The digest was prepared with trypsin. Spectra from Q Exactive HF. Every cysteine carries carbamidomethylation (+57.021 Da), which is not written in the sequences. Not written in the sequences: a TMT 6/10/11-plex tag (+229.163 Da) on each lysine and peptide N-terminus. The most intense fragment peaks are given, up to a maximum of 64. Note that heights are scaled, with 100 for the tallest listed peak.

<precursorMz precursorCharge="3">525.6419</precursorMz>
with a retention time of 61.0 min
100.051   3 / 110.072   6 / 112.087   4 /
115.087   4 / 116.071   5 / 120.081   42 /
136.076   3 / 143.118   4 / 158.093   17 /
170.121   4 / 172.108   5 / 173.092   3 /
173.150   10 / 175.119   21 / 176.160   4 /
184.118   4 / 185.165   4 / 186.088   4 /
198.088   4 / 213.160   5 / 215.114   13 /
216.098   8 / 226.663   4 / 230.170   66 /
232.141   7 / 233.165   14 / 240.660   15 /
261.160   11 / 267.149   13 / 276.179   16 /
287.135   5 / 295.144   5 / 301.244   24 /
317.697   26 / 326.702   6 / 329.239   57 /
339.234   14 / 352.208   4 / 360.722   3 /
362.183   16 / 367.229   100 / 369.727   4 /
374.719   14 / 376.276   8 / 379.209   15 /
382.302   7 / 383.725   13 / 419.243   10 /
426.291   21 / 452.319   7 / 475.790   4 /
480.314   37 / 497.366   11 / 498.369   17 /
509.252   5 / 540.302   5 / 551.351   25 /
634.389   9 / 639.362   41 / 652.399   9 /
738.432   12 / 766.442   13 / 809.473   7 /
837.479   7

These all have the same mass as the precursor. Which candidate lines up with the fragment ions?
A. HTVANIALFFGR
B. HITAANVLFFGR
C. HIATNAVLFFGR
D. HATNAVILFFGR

C. Ion matches (b and y): 6 for A, 13 for B, 18 for C and 6 for D.

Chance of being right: 99%
Matched peaks:
immonium H 110.072
immonium R-17 112.087
immonium F 120.081
y1-17 158.093
internal AT 173.092
y1 175.119
b1^2+ 184.118
internal VL-28 185.165
internal NA 186.088
internal TN-18 198.088
internal VL 213.160
y2-17 215.114
internal TN 216.098
intact tag 230.170
y2 232.141
internal LF-28 233.165
b2^2+ 240.660
internal LF 261.160
internal FF-28 267.149
b3^2+ 276.179
internal ATN 287.135
internal FF 295.144
b4-18^2+ 317.697
b4^2+ 326.702
a1 339.234
y3-17 362.183
b1 367.229
b5-18^2+ 374.719
y3 379.209
b5^2+ 383.725
b6^2+ 419.243
a2 452.319
b2 480.314
y4-17 509.252
b3 551.351
b4-18 634.389
y5 639.362
b4 652.399
y6 738.432
b5 766.442
y7 809.473
b6 837.479